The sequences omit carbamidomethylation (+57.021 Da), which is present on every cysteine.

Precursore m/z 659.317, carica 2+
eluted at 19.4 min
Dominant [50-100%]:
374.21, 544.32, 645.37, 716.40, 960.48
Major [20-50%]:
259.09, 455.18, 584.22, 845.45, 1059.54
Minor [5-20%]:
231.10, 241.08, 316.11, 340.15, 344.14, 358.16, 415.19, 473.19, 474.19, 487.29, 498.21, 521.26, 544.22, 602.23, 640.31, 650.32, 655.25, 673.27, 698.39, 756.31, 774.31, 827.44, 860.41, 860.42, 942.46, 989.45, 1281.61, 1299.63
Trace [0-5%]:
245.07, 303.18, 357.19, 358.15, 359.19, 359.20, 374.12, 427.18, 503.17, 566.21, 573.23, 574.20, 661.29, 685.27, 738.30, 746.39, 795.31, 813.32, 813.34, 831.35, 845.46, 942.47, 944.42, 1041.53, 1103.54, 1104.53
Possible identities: {"EEVDEATGIAQR": "very high"}
Monoisotopic mass: 1316.6208 Da | Explained intensity: 80% | Backbone bonds with an ion: 9 of 11 | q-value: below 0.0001 | Organism: Caulobacter vibrioides | Precursor neutral mass: 1316.619 Da | Stretches of unproven order: Q11-R12
Matched peaks: 231.10 [a2], 241.08 [b2-H2O], 259.09 [b2], 303.18 [y2], 340.15 [b3-H2O], 344.14 [internal-EVD], 357.19 [y3-NH3], 358.16 [b3], 374.21 [y3], 455.18 [b4-H2O], 473.19 [b4], 487.29 [y4], 521.26 [y10-H2O++], 544.32 [y5], 584.22 [b5-H2O], 602.23 [b5], 645.37 [y6], 650.32 [precursor-H2O++], 655.25 [b6-H2O], 673.27 [b6], 698.39 [y7-H2O], 716.40 [y7], 756.31 [b7-H2O], 774.31 [b7], 813.32 [b8-H2O], 827.44 [y8-H2O], 831.35 [b8], 845.45 [y8], 942.46 [y9-H2O], 944.42 [b9], 960.48 [y9], 1041.53 [y10-H2O], 1059.54 [y10]

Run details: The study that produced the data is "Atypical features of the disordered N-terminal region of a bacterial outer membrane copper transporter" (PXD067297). The specimen is from Caulobacter vibrioides NA1000. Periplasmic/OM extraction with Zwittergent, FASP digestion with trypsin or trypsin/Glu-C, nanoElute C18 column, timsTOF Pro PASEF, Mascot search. Digestion enzyme: trypsin. Analysis was carried out on timsTOF Pro.